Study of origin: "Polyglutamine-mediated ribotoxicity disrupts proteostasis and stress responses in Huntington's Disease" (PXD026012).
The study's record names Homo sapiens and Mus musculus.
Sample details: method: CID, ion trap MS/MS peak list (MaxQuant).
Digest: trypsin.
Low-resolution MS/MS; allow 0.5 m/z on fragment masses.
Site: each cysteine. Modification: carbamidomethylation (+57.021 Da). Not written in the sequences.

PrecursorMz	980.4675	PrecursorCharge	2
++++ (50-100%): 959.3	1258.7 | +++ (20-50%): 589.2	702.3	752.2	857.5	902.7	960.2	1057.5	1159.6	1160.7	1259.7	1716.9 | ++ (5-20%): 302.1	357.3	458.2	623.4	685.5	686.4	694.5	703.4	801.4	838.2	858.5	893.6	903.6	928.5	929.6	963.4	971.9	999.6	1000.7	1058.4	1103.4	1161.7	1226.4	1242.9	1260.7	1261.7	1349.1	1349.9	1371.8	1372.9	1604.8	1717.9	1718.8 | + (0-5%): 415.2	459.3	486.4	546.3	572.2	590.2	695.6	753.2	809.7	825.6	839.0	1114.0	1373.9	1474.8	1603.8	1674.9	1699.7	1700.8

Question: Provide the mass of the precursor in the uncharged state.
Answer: First m/z − 1.00728, then × 2: 1958.920 Da.

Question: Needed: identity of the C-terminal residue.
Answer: The residue is lysine (K).

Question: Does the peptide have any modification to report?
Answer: Yes. Modification entry: carbamylation on the N-terminus.

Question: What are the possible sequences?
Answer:
  (carb)-IEGDMIVCAAYAHELPK [0.85]
  other [0.15]

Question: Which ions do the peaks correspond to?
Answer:
mz,ion
357.3,y3
486.4,y4
623.4,y5
694.5,y6
857.5,y7
928.5,y8
999.6,y9
1159.6,y10
1258.7,y11
1371.8,y12
752.2,y13 2+
809.7,y14 2+
1674.9,y15
838.2,y15 2+
902.7,y16 2+
458.2,b4
589.2,b5
702.3,b6
801.4,b7
1474.8,b13
1603.8,b14
1716.9,b15
893.6,y16-H2O 2+
572.2,b5-NH3
459.3,b4 13C
590.2,b5 13C
695.6,y6 13C
703.4,b6 13C
858.5,y7 13C
929.6,y8 13C
1000.7,y9 13C
1160.7,y10 13C
1259.7,y11 13C
1372.9,y12 13C
1717.9,b15 13C